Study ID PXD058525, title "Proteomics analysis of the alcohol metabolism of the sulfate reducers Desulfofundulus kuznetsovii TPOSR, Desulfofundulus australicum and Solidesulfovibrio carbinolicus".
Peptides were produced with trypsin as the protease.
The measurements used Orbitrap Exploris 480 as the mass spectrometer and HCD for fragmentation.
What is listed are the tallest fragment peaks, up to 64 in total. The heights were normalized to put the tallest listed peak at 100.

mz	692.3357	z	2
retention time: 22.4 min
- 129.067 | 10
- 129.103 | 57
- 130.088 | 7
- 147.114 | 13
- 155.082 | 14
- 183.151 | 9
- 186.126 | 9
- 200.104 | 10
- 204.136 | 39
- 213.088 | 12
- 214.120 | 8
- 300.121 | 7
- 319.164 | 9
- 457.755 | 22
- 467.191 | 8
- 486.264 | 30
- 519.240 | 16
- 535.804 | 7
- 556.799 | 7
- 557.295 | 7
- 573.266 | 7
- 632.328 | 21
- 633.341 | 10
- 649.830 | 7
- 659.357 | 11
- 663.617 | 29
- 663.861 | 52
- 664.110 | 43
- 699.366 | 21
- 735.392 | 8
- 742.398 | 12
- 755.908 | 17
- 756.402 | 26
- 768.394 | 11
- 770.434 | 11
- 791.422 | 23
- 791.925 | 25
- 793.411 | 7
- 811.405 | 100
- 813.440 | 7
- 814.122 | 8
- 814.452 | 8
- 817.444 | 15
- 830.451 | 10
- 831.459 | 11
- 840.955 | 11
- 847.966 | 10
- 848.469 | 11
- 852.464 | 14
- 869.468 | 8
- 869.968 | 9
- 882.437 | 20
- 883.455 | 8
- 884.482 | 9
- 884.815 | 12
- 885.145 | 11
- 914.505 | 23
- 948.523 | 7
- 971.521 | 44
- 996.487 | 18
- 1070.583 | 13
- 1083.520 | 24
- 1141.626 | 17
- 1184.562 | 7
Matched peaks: 811.405 = y(7); 129.103 = y(1)-H2O; 1083.520 = y(10); 882.437 = y(8); 996.487 = y(9); 147.114 = y(1); 200.104 = b(3); 129.067 = b(2); 130.088 = y(1)-NH3; 573.266 = b(7); 1184.562 = y(11)
Interpretation: AGATSNAPGFDTFK
Assignment confidence: near certain
Formula: C61H90N16O21 | Monoisotopic mass: 1382.6466 Da | Precursor error: +7.4 ppm | Explained intensity: 25% | Cleavages seen: 7 of 13 | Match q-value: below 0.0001 | Measured neutral mass: 1382.657 Da